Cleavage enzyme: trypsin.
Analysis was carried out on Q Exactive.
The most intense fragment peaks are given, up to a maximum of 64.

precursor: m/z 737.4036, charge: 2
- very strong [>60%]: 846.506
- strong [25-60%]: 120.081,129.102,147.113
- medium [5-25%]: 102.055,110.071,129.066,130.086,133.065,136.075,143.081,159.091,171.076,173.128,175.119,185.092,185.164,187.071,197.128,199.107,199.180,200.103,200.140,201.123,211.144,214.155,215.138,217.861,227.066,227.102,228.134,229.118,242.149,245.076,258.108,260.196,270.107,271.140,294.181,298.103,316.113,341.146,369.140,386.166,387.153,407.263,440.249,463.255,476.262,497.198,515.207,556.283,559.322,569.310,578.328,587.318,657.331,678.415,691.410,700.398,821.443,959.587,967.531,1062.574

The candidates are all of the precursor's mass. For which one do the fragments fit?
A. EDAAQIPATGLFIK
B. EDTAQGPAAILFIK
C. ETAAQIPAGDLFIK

A, namely EDAAQIPATGLFIK.

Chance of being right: 0.99
Peak labels:
- y8, 846.506
- y1-18, 129.102
- imm(F), 120.081
- y1, 147.113
- b3, 316.113
- b4-18, 369.140
- b3-18, 298.103
- internal-PATGLF, 587.318
- y1-17, 130.086
- b2, 245.076
- y9, 959.587
- a1, 102.055
- internal-AQ, 200.103
- y2, 260.196
- b4, 387.153
- y3, 407.263
- internal-QI-28, 214.155
- internal-DAA, 258.108
- internal-DAAQ, 386.166
- b5, 515.207
- internal-AAQ, 271.140
- internal-QI, 242.149
- internal-PATGL, 440.249
- internal-AA, 143.081
- b2-18, 227.066
- internal-IP, 211.144
- internal-DA, 187.071
- b5-18, 497.198
- y6, 678.415